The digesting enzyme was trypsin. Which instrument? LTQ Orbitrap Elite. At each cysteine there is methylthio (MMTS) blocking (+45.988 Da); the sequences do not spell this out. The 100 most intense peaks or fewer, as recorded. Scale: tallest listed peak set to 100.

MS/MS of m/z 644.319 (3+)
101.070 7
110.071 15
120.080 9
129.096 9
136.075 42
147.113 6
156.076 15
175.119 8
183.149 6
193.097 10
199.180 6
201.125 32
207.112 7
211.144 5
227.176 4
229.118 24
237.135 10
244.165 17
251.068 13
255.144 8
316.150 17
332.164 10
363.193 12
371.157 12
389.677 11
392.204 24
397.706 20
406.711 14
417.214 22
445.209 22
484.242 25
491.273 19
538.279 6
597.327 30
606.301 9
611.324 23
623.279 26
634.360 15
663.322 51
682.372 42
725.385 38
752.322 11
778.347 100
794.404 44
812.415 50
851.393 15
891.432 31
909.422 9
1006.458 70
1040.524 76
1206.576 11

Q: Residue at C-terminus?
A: Histidine [H].

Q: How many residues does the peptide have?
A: Length: 18 residues.

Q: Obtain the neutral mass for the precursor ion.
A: 1929.935 Da, where the mass equals 3 times (m/z − 1.00728).

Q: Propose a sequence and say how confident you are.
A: LPGSEIQSIDIDGDVHVH, 0.95; else PLGSEIQSIDIDGDVHVH, 0.05
The peaks leave doubt about the order of one residue pair.

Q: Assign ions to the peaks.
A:
imm(Q): 101.07
imm(H): 110.07
y(1): 156.08
a(2): 183.15
int(SI): 201.13
b(2): 211.14
int(ID): 229.12
y(2)-H2O: 237.14
y(2): 255.14
int(SID): 316.15
y(6)++: 332.16
int(PGSE): 371.16
y(7)++: 389.68
y(3): 392.20
b(5): 484.24
y(4): 491.27
b(6): 597.33
y(5): 606.30
y(6): 663.32
b(7): 725.39
y(7): 778.35
b(8)-H2O: 794.40
b(8): 812.42
y(8): 891.43
y(9): 1006.46
b(10): 1040.52
y(11): 1206.58

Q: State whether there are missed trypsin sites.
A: Missed cleavages: none.

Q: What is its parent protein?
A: Galectin (HPBE_LOCUS24839, A0A183GQ70), residues 104 to 121.

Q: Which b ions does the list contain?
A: b2, b5, b6, b7, b8 and b10.

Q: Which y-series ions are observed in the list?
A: y1, y2, y3, y4, y5, y6, y7, y8, y9 and y11.